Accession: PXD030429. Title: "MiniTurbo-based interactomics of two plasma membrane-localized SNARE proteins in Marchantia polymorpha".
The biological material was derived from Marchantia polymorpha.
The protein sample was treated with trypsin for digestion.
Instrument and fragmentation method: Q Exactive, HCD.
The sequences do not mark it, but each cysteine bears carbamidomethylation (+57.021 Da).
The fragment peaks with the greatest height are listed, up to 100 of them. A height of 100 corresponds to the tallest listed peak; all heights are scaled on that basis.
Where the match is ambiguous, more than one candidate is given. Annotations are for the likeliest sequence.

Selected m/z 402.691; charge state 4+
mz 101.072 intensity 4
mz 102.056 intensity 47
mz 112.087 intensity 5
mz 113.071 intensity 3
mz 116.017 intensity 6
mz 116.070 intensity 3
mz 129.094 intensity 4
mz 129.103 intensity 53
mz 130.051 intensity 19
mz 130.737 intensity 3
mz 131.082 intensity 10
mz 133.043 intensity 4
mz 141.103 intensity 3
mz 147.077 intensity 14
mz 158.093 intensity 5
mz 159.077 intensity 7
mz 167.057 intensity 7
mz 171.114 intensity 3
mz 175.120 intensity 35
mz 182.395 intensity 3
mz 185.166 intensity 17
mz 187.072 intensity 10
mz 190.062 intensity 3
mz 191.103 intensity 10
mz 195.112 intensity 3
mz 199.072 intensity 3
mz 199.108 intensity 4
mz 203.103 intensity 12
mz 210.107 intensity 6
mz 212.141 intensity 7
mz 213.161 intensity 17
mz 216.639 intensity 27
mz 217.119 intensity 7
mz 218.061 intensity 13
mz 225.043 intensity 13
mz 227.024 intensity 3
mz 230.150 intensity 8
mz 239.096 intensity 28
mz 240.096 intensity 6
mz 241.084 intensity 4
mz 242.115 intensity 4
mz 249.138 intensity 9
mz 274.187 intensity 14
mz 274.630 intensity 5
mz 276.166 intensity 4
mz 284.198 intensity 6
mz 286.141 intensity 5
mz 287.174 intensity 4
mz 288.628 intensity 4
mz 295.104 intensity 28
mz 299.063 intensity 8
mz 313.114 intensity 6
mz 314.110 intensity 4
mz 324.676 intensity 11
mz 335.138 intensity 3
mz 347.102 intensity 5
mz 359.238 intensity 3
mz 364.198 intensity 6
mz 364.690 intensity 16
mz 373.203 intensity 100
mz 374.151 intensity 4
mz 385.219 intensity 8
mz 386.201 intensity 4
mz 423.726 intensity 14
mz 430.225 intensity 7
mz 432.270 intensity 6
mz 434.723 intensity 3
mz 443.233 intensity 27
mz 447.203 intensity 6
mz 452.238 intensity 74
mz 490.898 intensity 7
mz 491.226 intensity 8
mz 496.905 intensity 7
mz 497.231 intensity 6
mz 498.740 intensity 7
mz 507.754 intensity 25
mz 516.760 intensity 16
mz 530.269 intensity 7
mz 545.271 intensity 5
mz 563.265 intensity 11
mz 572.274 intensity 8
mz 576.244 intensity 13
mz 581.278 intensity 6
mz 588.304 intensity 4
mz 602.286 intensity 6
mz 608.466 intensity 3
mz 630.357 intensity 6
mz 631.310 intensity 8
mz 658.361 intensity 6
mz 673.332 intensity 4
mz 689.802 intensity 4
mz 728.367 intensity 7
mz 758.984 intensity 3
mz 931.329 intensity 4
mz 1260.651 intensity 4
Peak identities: y1 +R = 175.120, y2 +T = 276.166, y3 +R = 432.270, y3^2 = 216.639, y5^2 +TD = 324.676, y6^2 +P = 373.203, y6^3 = 249.138, y7^2 +T = 423.726, y8^2 +G = 452.238, y9^2 +E = 516.760, y10^2 +E = 581.278, y12^2 +GC = 689.802, b2 +TK = 230.150, b3 +G = 287.174, b4 +C = 447.203, b5 +E = 576.244, b5^2 = 288.628, y1-17 = 158.093, y4-17 = 530.269, y5-17 = 631.310, y6-17 = 728.367, y6-18^2 = 364.198, y6-17^2 = 364.690, y8-18^2 = 443.233, y9-18^2 = 507.754, y10-18^2 = 572.274, b2-18 = 212.141, GT-28 internal = 131.082, GT internal = 159.077, TP-28 internal = 171.114, EG internal = 187.072, TP internal = 199.108, GC internal = 218.061, GCE internal = 347.102, immonium E = 102.056, immonium R-17 = 112.087, immonium C(cam) = 133.043
Proposed peptides: {"TKGCEEGTPTDRTR": "98%"}
Mods: only the fixed ones
Molecular formula: C62H106N22O26S
Calculated mass: 1606.7369 Da
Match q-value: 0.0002
Residues whose order the peaks leave open: T1-K2, T10-D11